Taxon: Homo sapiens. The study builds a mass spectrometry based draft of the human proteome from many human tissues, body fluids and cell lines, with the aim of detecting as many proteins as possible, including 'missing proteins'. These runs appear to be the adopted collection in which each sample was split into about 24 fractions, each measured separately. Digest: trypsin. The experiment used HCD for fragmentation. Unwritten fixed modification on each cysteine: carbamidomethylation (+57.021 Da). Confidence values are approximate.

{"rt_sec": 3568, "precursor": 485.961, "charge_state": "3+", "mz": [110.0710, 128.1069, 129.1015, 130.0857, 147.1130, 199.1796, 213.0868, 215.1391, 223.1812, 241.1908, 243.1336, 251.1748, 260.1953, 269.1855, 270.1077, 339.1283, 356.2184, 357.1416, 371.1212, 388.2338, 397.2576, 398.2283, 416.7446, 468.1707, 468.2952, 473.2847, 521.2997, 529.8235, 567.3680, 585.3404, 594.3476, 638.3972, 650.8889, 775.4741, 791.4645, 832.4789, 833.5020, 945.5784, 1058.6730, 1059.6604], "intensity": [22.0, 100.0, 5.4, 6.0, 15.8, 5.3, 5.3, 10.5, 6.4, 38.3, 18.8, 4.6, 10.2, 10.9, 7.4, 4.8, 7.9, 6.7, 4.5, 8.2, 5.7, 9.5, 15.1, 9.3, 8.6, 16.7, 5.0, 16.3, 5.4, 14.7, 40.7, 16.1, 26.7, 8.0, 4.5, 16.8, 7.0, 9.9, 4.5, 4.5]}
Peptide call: (ac)-LLELIGHAVAHLK
Chance of being right: 99%
Lower-ranked matches: none close
Mods: acetylation on the N-terminus
Theoretical neutral mass: 1454.8609 Da
Intensity explained: 86%
Bond coverage: 12 of 12
From protein: Interferon-induced protein with tetratricopeptide repeats 2 (IFIT2, P09913)
Position in protein: 312-324
Organism: Homo sapiens
Fragment ions: 110.0710 [imm H], 128.1069 [a(1)], 129.1015 [y(1)-H2O], 130.0857 [y(1)-NH3], 147.1130 [y(1)], 215.1391 [internal LE-CO], 241.1908 [a(2)], 243.1336 [internal LE], 251.1748 [b(2)-H2O], 260.1953 [y(2)], 269.1855 [b(2)], 356.2184 [internal LEL], 388.2338 [y(7)++], 397.2576 [y(3)], 398.2283 [b(3)], 416.7446 [y(8)++], 468.2952 [y(4)], 473.2847 [y(9)++], 521.2997 [b(10)-H2O++], 529.8235 [y(10)++], 567.3680 [y(5)], 585.3404 [y(11)-H2O++], 594.3476 [y(11)++], 638.3972 [y(6)], 650.8889 [y(12)++], 832.4789 [y(8)], 945.5784 [y(9)]